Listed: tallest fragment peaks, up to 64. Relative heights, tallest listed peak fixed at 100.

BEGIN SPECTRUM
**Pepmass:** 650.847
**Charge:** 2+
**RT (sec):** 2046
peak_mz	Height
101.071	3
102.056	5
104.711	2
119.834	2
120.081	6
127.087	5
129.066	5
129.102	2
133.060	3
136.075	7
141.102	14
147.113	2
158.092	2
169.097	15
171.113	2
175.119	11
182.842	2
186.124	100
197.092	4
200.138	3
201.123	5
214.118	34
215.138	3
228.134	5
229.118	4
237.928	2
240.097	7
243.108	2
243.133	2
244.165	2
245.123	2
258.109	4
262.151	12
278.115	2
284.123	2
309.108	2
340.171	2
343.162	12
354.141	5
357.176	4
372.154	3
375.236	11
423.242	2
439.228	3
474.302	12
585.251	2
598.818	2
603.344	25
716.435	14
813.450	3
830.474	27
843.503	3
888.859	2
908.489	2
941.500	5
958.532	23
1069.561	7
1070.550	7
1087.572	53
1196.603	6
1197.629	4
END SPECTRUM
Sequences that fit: {"NVEQNIEVLSR": "firm"}
Modified residues: none
Monoisotopic mass: 1299.6783 Da
Share of listed intensity explained: 80%
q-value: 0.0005
Precursor neutral mass: 1299.679 Da
Residues the ladder does not order: N1-V2
Peak assignments: imm. Q (101.071), imm. E (102.056), y1-NH3 (158.092), y1 (175.119), a2 (186.124), b2-NH3 (197.092), internal NI-CO (200.138), internal LS (201.123), b2 (214.118), internal IE-CO (215.138), internal NI (228.134), internal VE (229.118), internal EQ-H2O (240.097), internal QN (243.108), internal IE (243.133), y2-NH3 (245.123), internal EQ (258.109), y2 (262.151), b3 (343.162), internal EQN-H2O (354.141), internal VEQ (357.176), internal EQN (372.154), y3 (375.236), y4 (474.302), y5 (603.344), y6 (716.435), y7-NH3 (813.450), y7 (830.474), y8-NH3 (941.500), y8 (958.532), y9-H2O (1069.561), y9-NH3 (1070.550), y9 (1087.572)

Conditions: Proteolysis was carried out with trypsin. The measurements used Q Exactive HF as the mass spectrometer and HCD for fragmentation.